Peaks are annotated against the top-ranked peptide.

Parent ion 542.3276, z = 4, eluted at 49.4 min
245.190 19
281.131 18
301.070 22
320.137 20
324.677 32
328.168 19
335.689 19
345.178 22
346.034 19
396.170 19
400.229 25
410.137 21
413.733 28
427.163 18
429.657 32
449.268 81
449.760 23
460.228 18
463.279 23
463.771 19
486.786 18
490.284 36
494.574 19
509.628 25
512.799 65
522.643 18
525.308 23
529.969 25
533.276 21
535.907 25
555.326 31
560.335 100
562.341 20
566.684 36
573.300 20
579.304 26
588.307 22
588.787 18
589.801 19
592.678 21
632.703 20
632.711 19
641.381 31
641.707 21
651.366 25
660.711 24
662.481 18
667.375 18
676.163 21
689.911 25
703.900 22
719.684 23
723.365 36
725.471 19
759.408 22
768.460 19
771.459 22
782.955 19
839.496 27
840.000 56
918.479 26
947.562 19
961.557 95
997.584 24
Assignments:
ion	m/z
b17++	961.557
b9++	512.799
y15-NH3++	840.000
b17+++	641.381
b7++	413.733
b15++	839.496
b10++	562.341
y2	245.190
b14++	782.955
Rank 1: KPNMKNIVVVEGVRIPFLL, probability 90%
Molecular formula: C101H172N26O24S | Calculated mass: 2165.2759 Da | Precursor error: +2.5 ppm | Matched intensity: 21% | Bonds covered: 6 of 18 | Neutral mass: 2165.281 Da | Residues whose order the peaks leave open: K1-I7, E11-R14, P16-F17

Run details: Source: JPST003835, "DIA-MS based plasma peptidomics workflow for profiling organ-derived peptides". Sample from Mus musculus. Experimental condition: material: liver; extract: endogenous peptide extract. The workflow contained no protease digestion step. What were the spectra measured on? timsTOF HT.